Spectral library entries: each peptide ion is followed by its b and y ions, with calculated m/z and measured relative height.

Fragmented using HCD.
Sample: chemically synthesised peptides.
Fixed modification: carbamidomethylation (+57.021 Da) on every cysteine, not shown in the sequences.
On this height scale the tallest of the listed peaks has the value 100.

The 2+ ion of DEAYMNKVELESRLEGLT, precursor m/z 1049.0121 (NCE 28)
(233.150, 1) (y2)
(245.077, 31) (b2)
(316.114, 91) (b3)
(419.214, 2) (y4)
(479.177, 53) (b4)
(532.298, 3) (y5)
(610.218, 20) (b5)
(687.385, 9) (y12^2+)
(688.399, 9) (y6)
(724.261, 12) (b6)
(744.407, 15) (y13^2+)
(775.431, 49) (y7)
(783.367, 16) (b13^2+)
(809.927, 33) (y14^2+)
(839.909, 17) (b14^2+)
(852.356, 10) (b7)
(891.459, 41) (y15^2+)
(904.430, 98) (b15^2+)
(926.977, 56) (y16^2+)
(932.941, 32) (b16^2+)
(951.424, 50) (b8)
(989.483, 100) (b17^2+)
(991.499, 52) (y17^2+)
(1017.557, 45) (y9)
(1080.467, 20) (b9)
(1146.600, 86) (y10)
(1193.551, 9) (b10)
(1245.668, 74) (y11)
(1322.593, 8) (b11)
(1373.763, 16) (y12)
(1487.806, 11) (y13)

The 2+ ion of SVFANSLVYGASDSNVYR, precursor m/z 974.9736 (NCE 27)
(175.119, 5) (y1)
(187.108, 6) (b2)
(334.176, 12) (b3)
(338.182, 6) (y2)
(405.213, 5) (b4)
(437.251, 4) (y3)
(519.256, 5) (b5)
(606.288, 7) (b6)
(638.326, 12) (y5)
(753.353, 9) (y6)
(818.441, 5) (b8)
(840.385, 18) (y7)
(881.923, 2) (y16^2+)
(911.422, 16) (y8)
(968.443, 71) (y9)
(1131.506, 100) (y10)
(1230.575, 52) (y11)
(1343.659, 18) (y12)
(1430.691, 15) (y13)
(1544.734, 11) (y14)
(1615.771, 2) (y15)

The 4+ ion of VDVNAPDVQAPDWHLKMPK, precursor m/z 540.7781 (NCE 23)
(215.103, 13) (b2)
(244.166, 7) (y2)
(314.171, 6) (b3)
(375.206, 4) (y3)
(384.539, 17) (y9^3+)
(408.218, 6) (y10^3+)
(428.214, 9) (b4)
(450.904, 5) (y11^3+)
(470.265, 10) (y7^2+)
(483.927, 7) (y12^3+)
(499.251, 45) (b5)
(527.779, 5) (y8^2+)
(554.620, 28) (y14^3+)
(576.305, 95) (y9^2+)
(578.299, 5) (y15^3+)
(596.304, 3) (b6)
(611.824, 100) (y10^2+)
(649.337, 6) (y17^3+)
(675.853, 57) (y11^2+)
(711.331, 43) (b7)
(725.387, 13) (y12^2+)
(782.901, 11) (y13^2+)
(810.399, 9) (b8)
(831.427, 23) (y14^2+)
(866.946, 5) (y15^2+)
(923.967, 4) (y16^2+)
(938.458, 5) (b9)
(1151.603, 3) (y9)

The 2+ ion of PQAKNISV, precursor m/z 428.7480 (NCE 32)
(118.086, 41) (y1)
(205.118, 100) (y2)
(226.119, 92) (b2)
(270.150, 14) (b5^2+)
(297.156, 41) (b3)
(326.692, 13) (b6^2+)
(370.208, 21) (b7^2+)
(425.251, 23) (b4)
(432.245, 3) (y4)
(539.294, 57) (b5)
(560.340, 17) (y5)
(631.377, 45) (y6)
(652.378, 31) (b6)
(739.410, 12) (b7)
(759.436, 23) (y7)

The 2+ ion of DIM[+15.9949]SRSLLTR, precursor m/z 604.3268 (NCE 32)
(175.119, 51) (y1)
(229.118, 19) (b2)
(276.167, 9) (y2)
(373.238, 7) (y6^2+)
(376.154, 5) (b3)
(389.251, 5) (y3)
(416.754, 13) (y7^2+)
(490.271, 4) (y8^2+)
(502.335, 8) (y4)
(517.271, 3) (b9^2+)
(546.813, 100) (y9^2+)
(589.367, 20) (y5)
(619.287, 3) (b5)
(819.403, 7) (b7)
(932.487, 11) (b8)
(1033.535, 11) (b9)

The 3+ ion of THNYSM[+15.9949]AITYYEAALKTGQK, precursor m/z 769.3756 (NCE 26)
(147.113, 21) (y1)
(239.114, 100) (b2)
(353.157, 16) (b3)
(408.751, 16) (y8^2+)
(411.166, 5) (b7^2+)
(433.241, 26) (y4)
(467.708, 5) (b8^2+)
(516.220, 5) (b4)
(518.232, 32) (b9^2+)
(554.803, 11) (y10^2+)
(561.336, 21) (y5)
(674.420, 26) (y6)
(686.859, 11) (y12^2+)
(745.457, 32) (y7)
(745.816, 16) (b12^2+)
(781.335, 5) (b13^2+)
(816.494, 47) (y8)
(821.325, 32) (b7)
(895.953, 26) (y16^2+)
(934.409, 32) (b8)
(945.536, 47) (y9)
(977.485, 26) (y17^2+)
(1016.478, 5) (b18^2+)
(1034.506, 89) (y18^2+)
(1108.600, 32) (y10)
(1271.663, 21) (y11)
(1372.711, 16) (y12)

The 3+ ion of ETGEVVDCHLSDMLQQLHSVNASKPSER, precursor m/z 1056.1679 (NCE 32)
(175.119, 37) (y1)
(231.098, 12) (b2)
(288.119, 20) (b3)
(304.162, 2) (y2)
(391.194, 5) (y3)
(417.162, 39) (b4)
(488.246, 100) (y4)
(516.230, 32) (b5)
(537.781, 5) (y10^2+)
(606.310, 44) (y11^2+)
(615.298, 10) (b6)
(616.341, 17) (y5)
(662.852, 12) (y12^2+)
(671.783, 5) (b12^2+)
(703.373, 27) (y6)
(726.881, 10) (y13^2+)
(730.325, 5) (b7)
(774.410, 24) (y7)
(790.911, 5) (y14^2+)
(847.453, 7) (y15^2+)
(857.874, 2) (b15^2+)
(888.453, 59) (y8)
(912.973, 17) (y16^2+)
(921.904, 5) (b16^2+)
(970.486, 17) (y17^2+)
(987.522, 37) (y9)
(1014.002, 34) (y18^2+)
(1027.415, 15) (b9)
(1046.975, 5) (b18^2+)
(1070.544, 27) (y19^2+)
(1074.554, 85) (y10)
(1090.491, 7) (b19^2+)
(1139.074, 24) (y20^2+)
(1140.499, 17) (b10)
(1197.047, 2) (b21^2+)
(1211.613, 71) (y11)
(1219.089, 27) (y21^2+)
(1276.603, 37) (y22^2+)
(1324.697, 20) (y12)
(1326.137, 24) (y23^2+)
(1342.558, 10) (b12)
(1375.671, 5) (y24^2+)
(1452.755, 7) (y13)
(1473.599, 5) (b13)
(1580.814, 5) (y14)
(1586.682, 7) (b14)
(1693.898, 2) (y15)
(1714.741, 5) (b15)
(1955.884, 5) (b17)

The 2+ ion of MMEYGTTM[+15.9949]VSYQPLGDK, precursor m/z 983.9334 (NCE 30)
(147.113, 4) (y1)
(262.140, 5) (y2)
(263.088, 33) (b2)
(319.161, 24) (y3)
(392.131, 44) (b3)
(432.245, 2) (y4)
(529.298, 100) (y5)
(555.194, 3) (b4)
(657.357, 10) (y6)
(788.372, 5) (y14^2+)
(820.420, 16) (y7)
(907.452, 48) (y8)
(961.346, 3) (b8)
(1006.520, 21) (y9)
(1153.556, 13) (y10)
(1254.604, 17) (y11)
(1355.651, 8) (y12)
(1412.673, 22) (y13)
(1575.736, 5) (y14)

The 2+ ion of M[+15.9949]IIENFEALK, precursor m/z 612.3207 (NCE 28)
(147.113, 9) (y1)
(260.197, 5) (y2)
(261.127, 37) (b2)
(331.234, 8) (y3)
(374.211, 26) (b3)
(460.277, 5) (y4)
(482.261, 3) (y8^2+)
(503.253, 3) (b4)
(607.345, 7) (y5)
(721.388, 19) (y6)
(764.365, 2) (b6)
(850.430, 57) (y7)
(963.515, 100) (y8)
(1076.599, 8) (y9)

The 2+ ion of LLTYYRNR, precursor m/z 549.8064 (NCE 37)
(175.119, 86) (y1)
(227.175, 100) (b2)
(289.162, 30) (y2)
(304.667, 9) (y4^2+)
(328.223, 30) (b3)
(386.198, 26) (y5^2+)
(436.722, 60) (y6^2+)
(445.263, 9) (y3)
(493.264, 79) (y7^2+)
(608.326, 21) (y4)
(771.390, 26) (y5)
(810.451, 16) (b6)
(872.437, 58) (y6)
(924.494, 21) (b7)
(985.521, 14) (y7)

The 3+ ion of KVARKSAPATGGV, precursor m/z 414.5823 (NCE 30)
(118.086, 100) (y1)
(175.108, 86) (y2)
(228.171, 3) (b2)
(232.129, 17) (y3)
(333.177, 4) (y4)
(371.240, 9) (b7^2+)
(419.767, 6) (b8^2+)
(455.285, 22) (b9^2+)
(505.809, 23) (b10^2+)
(507.788, 3) (y11^2+)
(534.320, 36) (b11^2+)
(557.322, 1) (y12^2+)
(562.830, 88) (b12^2+)
(741.473, 11) (b7)
(909.563, 2) (b9)

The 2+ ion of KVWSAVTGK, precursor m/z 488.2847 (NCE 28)
(147.113, 6) (y1)
(204.134, 9) (y2)
(228.171, 11) (b2)
(305.182, 18) (y3)
(404.250, 5) (y4)
(414.250, 4) (b3)
(475.287, 5) (y5)
(562.320, 20) (y6)
(572.319, 3) (b5)
(671.388, 4) (b6)
(748.399, 100) (y7)
(772.435, 3) (b7)
(829.457, 4) (b8)
(847.467, 43) (y8)

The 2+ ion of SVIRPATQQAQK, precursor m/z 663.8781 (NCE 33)
(147.113, 53) (y1)
(187.108, 35) (b2)
(275.171, 35) (y2)
(346.208, 41) (y3)
(427.248, 18) (b8^2+)
(456.293, 59) (b4)
(474.267, 12) (y4)
(491.277, 41) (b9^2+)
(526.796, 29) (b10^2+)
(570.828, 18) (y10^2+)
(624.383, 18) (b6)
(703.373, 6) (y6)
(725.430, 35) (b7)
(853.489, 76) (b8)
(871.463, 41) (y8)
(981.548, 65) (b9)
(1052.585, 100) (b10)
(1180.643, 59) (b11)